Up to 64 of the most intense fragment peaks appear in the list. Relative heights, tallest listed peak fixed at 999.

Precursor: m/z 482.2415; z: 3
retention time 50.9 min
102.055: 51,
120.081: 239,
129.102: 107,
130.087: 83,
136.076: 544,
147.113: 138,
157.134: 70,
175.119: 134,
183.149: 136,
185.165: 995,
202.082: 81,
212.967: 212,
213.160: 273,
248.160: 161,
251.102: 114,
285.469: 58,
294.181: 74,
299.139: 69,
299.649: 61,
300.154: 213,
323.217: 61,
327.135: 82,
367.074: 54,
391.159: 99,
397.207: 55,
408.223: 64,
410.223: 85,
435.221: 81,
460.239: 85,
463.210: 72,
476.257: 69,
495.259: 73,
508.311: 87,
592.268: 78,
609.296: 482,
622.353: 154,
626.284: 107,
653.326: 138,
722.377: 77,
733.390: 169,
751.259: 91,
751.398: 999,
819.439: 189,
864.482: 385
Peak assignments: 147.113 is y1 +K | 294.181 is y2 +F | 408.223 is y3 +N | 495.259 is y4 +S | 609.296 is y5 +N | 722.377 is y6 +I | 819.439 is y7 +P | 410.223 is y7²⁺ | 300.154 is b3 +LAD | 463.210 is b4 +Y | 626.284 is b5 +Y | 129.102 is y1-H2O | 130.087 is y1-NH3 | 592.268 is y5-NH3 | 157.134 is a2 | 435.221 is a4 | 120.081 is Imm-F | 136.076 is Imm-Y
Rank 1: LADYYPINSNFK - 99%
Mods: none | Molecular formula: C68H97N15O20 | Matched intensity: 36% | Protein: Electrogenic sodium bicarbonate cotransporter 1 (SLC4A4, Q9GL77) | Location: 607-618 | Neutral mass: 1443.703 Da | Order taken from the database: L1-D3
Probable co-eluting peptide: VLENFLTK [z=2] - 213.160 is b2 | 248.160 is y2 | 508.311 is y4 | 622.353 is y5 | 751.398 is y6 | 864.482 is y7

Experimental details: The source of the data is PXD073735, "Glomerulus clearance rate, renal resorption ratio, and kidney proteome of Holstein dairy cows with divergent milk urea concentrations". The sample under study is from Bos taurus. Recorded for this sample: strain: German Holstein; material: kidney cortex and medulla; medium: total mixed ration, 15% crude protein. The proteins were cleaved with trypsin. Acquisition was done on Q Exactive HF.